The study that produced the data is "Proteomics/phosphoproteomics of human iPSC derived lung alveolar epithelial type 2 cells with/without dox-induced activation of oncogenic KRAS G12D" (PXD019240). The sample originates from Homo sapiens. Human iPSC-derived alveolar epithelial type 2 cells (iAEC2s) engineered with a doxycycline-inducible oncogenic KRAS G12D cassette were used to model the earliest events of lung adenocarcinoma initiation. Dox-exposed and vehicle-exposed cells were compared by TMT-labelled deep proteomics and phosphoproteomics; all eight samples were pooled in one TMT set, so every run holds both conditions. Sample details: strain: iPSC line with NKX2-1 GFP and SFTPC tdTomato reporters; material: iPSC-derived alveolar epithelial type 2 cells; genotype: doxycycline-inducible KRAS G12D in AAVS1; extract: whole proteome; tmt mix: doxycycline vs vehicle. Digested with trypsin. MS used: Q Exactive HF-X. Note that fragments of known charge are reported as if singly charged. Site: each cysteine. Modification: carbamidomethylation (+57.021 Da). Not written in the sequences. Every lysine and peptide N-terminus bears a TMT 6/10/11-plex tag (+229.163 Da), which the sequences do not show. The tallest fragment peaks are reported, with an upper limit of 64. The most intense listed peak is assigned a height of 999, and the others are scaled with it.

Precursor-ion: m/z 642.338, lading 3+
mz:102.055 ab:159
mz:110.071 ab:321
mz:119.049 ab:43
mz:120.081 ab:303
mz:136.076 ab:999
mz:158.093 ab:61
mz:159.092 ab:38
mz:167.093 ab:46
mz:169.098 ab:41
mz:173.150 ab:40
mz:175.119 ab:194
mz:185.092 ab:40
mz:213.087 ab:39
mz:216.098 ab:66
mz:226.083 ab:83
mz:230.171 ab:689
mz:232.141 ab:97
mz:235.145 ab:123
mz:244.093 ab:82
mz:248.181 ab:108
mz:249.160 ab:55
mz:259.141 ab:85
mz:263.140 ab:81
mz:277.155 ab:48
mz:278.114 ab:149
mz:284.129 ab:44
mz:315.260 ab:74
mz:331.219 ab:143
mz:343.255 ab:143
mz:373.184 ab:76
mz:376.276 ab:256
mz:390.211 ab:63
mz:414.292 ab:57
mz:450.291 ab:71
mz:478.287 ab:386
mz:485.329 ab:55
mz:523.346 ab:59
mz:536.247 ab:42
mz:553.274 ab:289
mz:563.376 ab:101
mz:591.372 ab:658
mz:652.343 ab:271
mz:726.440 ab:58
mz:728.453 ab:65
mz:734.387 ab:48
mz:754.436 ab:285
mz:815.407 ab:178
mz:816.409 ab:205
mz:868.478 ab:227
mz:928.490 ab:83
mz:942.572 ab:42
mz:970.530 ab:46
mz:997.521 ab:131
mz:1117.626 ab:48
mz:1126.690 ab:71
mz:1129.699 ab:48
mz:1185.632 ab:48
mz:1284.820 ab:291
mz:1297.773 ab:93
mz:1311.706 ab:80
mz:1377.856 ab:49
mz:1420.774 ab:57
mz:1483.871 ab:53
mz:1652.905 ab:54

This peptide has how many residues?
13 amino acid residues.

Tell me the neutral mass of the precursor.
That works out to 1923.992 Da: (m/z − 1.00728) × 3.

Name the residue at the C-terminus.
The residue is arginine (R).

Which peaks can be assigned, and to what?
Imm-E 102.055
Imm-F 120.081
Imm-Y 136.076
y1-NH3 158.093
y1 175.119
int(NT) 216.098
int(NE-H2O) 226.083
tag ion 230.171
int(YV-CO) 235.145
int(NE) 244.093
int(LY-CO) 249.160
y2-NH3 259.141
int(YV) 263.140
int(LY) 277.155
int(YN) 278.114
b1 331.219
y3-NH3 373.184
y3 390.211
a2 450.291
b2 478.287
y4-NH3 536.247
y4 553.274
a3 563.376
b3 591.372
y5 652.343
a4 726.440
b4 754.436
y6 815.407
b5 868.478
y7 928.490
b6 997.521

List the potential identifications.
TFLYNELYVYNTR
Chance of being right: 99%

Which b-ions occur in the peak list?
b1, b2, b3, b4, b5 and b6.

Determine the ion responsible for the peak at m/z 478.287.
m/z: 478.287 | Ion: b2 | Description: the first 2 residues (TF), charge 1+